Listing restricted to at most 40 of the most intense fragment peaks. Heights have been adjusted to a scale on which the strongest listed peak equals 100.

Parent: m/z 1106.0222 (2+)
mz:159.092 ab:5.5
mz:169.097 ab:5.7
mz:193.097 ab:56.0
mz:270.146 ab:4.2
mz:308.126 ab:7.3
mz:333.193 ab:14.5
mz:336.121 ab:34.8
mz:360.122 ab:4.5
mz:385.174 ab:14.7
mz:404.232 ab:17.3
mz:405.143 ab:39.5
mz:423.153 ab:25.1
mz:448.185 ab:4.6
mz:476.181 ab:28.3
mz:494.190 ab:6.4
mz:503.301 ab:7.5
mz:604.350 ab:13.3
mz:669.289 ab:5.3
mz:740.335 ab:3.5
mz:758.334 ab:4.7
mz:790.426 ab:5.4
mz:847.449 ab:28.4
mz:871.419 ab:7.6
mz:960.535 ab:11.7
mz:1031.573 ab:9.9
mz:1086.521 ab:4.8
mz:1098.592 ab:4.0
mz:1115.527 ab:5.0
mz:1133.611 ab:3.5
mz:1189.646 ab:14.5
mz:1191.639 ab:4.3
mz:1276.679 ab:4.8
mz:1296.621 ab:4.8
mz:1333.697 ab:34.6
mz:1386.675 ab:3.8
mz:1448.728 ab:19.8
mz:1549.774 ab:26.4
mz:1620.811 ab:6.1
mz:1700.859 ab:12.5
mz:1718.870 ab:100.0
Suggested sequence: (cam)-YDSAPATDGSGTALGWTVAWK, 0.70
Matched peaks: y2 +WK = 333.193, y3 +A = 404.232, y4 +V = 503.301, y5 +T = 604.350, y6 +W = 790.426, y7 +G = 847.449, y8 +L = 960.535, y9 +A = 1031.573, y11 +GT = 1189.646, y12 +S = 1276.679, y13 +G = 1333.697, y14 +D = 1448.728, y15 +T = 1549.774, y16 +A = 1620.811, b2 +(cam)-YD = 336.121, b3 +S = 423.153, b4 +A = 494.190, b3-H2O = 405.143, b4-H2O = 476.181, a1 = 193.097, a2 = 308.126, int. AP = 169.097, int. PAT = 270.146, int. PATD = 385.174, Imm-W = 159.092

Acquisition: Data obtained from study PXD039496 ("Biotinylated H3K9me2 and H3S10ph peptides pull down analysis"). The sample analysed here came from Mus musculus. Digestion enzyme: trypsin. Data were collected on Orbitrap Fusion Lumos. Fragment peaks have been charge-reduced to 1+ wherever their charge could be determined.